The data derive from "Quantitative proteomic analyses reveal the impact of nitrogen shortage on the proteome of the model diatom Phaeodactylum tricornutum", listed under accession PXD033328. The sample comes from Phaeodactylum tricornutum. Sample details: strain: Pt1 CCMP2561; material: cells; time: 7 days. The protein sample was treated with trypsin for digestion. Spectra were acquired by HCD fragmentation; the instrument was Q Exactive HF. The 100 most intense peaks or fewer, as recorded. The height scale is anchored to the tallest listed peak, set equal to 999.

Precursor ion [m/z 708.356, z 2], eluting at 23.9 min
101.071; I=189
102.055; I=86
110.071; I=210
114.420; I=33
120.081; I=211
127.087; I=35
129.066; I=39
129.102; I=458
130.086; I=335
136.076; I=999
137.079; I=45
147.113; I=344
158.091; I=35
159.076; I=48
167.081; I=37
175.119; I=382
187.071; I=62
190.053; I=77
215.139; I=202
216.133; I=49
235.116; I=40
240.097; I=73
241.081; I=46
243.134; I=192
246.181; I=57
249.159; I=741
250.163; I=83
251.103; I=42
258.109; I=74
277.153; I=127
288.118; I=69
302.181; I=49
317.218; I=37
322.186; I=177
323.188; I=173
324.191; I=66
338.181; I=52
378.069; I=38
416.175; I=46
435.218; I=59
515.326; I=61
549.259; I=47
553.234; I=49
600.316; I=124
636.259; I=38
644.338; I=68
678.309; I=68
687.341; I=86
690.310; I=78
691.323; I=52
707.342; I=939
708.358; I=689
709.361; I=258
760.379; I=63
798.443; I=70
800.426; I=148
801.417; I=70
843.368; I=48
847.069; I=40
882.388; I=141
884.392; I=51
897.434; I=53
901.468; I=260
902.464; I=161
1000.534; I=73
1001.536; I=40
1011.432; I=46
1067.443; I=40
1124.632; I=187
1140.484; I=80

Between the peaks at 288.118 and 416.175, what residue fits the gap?
With a residue mass of 128.059, glutamine (Q) matches the gap of 128.057.

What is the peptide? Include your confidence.
TGEQVTLSPEQAR
Confidence in the match: 90%
Not ruled out: none close

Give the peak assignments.
175.119 (y1) | 600.316 (y5) | 687.341 (y6) | 800.426 (y7) | 901.468 (y8) | 1000.534 (y9) | 159.076 (b2) | 288.118 (b3) | 416.175 (b4) | 158.091 (y1-NH3) | 708.358 (precursor++) | 101.071 (immonium Q) | 102.055 (immonium E) | 902.464 (y8 iso1) | 1001.536 (y9 iso1)

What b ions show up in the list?
b2, b3 and b4.

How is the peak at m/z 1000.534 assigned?
The peak at m/z 1000.534 is assigned to y9, which represents the last 9 residues (VTLSPEQAR), charge 1+.

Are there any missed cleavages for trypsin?
No, none.